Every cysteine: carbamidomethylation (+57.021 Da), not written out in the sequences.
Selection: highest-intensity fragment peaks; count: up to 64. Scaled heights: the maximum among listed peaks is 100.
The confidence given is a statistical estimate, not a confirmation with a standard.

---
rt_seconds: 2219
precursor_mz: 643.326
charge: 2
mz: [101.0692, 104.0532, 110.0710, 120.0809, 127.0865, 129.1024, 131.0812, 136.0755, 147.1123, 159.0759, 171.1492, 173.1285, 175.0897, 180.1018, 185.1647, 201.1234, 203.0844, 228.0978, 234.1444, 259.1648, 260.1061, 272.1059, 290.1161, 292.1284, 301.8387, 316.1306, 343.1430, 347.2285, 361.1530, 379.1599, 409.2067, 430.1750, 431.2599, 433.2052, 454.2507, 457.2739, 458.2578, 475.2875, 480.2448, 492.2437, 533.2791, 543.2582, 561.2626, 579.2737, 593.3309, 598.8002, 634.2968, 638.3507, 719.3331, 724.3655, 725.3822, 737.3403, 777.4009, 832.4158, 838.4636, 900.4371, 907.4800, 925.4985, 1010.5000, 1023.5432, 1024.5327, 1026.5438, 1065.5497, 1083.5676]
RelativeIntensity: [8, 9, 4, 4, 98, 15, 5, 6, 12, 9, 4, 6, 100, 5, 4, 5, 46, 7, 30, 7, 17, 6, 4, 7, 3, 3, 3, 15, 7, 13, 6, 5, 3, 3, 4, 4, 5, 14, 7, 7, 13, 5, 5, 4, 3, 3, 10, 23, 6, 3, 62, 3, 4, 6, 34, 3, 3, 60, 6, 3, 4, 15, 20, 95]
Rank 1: AMGTSLSYQISK
Confidence: 99%
Explained intensity: 76%
Bonds covered: 10 of 11
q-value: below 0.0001
Precursor neutral mass: 1284.637 Da
Residues whose order the peaks leave open: A1-M2
What each peak is: 101.0692: imm. Q, 104.0532: imm. M, 129.1024: y(1)-H2O, 131.0812: int(GT-CO), 136.0755: imm. Y, 147.1123: y(1), 159.0759: int(GT), 173.1285: int(SL-CO), 175.0897: a(2), 201.1234: int(SL), 203.0844: b(2), 234.1444: y(2), 260.1061: b(3), 272.1059: int(MGT-H2O), 290.1161: int(MGT), 292.1284: int(YQ), 343.1430: b(4)-H2O, 347.2285: y(3), 361.1530: b(4), 379.1599: int(SYQ), 430.1750: b(5)-H2O, 454.2507: y(8)-H2O++, 457.2739: y(4)-H2O, 458.2578: y(4)-NH3, 475.2875: y(4), 492.2437: int(LSYQ), 533.2791: y(10)-H2O++, 543.2582: b(6)-H2O, 598.8002: y(11)-H2O++, 638.3507: y(5), 725.3822: y(6), 838.4636: y(7), 907.4800: y(8)-H2O, 925.4985: y(8), 1026.5438: y(9), 1065.5497: y(10)-H2O, 1083.5676: y(10)

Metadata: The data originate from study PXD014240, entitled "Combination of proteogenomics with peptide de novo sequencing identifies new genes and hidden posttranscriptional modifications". Species sampled: Sordaria macrospora. Recorded for this sample: strain: R19027 (wild type); genotype: wild type; genome: PRJNA391581; material: mycelium; time: 7 days; medium: BMM liquid medium; method: trypsin digestion, pH 8. Proteolysis was carried out with trypsin.